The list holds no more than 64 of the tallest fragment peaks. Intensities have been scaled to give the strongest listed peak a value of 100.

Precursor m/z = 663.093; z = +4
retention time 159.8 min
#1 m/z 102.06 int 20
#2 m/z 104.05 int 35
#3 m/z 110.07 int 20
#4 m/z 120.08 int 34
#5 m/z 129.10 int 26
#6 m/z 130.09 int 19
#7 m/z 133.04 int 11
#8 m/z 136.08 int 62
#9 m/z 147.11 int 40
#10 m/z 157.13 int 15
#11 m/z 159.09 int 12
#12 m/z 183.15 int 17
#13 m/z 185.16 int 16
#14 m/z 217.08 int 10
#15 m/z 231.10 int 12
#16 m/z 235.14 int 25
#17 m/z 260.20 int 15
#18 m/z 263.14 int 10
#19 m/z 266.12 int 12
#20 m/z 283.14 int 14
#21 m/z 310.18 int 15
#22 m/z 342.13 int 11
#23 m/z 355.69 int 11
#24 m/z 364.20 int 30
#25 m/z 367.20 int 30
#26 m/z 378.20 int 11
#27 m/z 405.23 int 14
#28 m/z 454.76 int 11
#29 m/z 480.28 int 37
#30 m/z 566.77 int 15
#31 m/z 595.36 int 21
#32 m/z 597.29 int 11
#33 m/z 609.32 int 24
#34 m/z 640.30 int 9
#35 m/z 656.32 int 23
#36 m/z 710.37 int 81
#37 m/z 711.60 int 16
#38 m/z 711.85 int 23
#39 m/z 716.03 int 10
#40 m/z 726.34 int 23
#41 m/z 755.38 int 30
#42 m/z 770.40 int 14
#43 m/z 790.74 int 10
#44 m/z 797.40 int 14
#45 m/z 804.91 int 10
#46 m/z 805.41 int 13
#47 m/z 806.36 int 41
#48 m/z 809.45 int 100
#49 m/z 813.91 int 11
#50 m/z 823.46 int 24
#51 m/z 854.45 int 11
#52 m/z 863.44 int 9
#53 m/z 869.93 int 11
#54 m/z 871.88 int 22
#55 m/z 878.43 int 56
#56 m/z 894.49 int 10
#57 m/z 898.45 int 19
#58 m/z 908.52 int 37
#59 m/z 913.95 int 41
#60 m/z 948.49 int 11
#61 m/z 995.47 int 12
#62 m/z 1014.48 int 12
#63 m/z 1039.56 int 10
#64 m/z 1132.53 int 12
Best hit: VYQHQVVANC(cam)RALSEALTELGYK (confidence 99%)
Monoisotopic mass: 2648.3381 Da; Intensity explained: 55%; From protein: Serine hydroxymethyltransferase, cytosolic (SHMT1, P34896); Location: 326-348; Precursor neutral mass: 2648.343 Da; Order taken from the database: V1-Y2, Q3-Q5, A8-L13
Fragment assignments: [(102.06, "imm E"), (110.07, "imm H"), (129.10, "y1-H2O"), (130.09, "y1-NH3"), (133.04, "imm C(cam)"), (136.08, "imm Y"), (147.11, "y1"), (217.08, "SE internal"), (231.10, "TE internal"), (235.14, "a2"), (263.14, "b2"), (266.12, "QH internal"), (310.18, "y2"), (355.69, "y6 2+"), (367.20, "y3"), (378.20, "b6 2+"), (480.28, "y4"), (609.32, "y5"), (656.32, "b5"), (710.37, "y6"), (755.38, "b6"), (770.40, "b13 2+"), (797.40, "y14-NH3 2+"), (804.91, "b14-H2O 2+"), (805.41, "b14-H2O 2+ isotope"), (813.91, "b14 2+"), (823.46, "y7"), (854.45, "b7"), (869.93, "b15-NH3 2+"), (878.43, "b15 2+"), (894.49, "y8"), (898.45, "y16 2+"), (913.95, "b16 2+")]

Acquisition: The specimen is from Homo sapiens. The digesting enzyme was trypsin. Method used for fragmentation: HCD.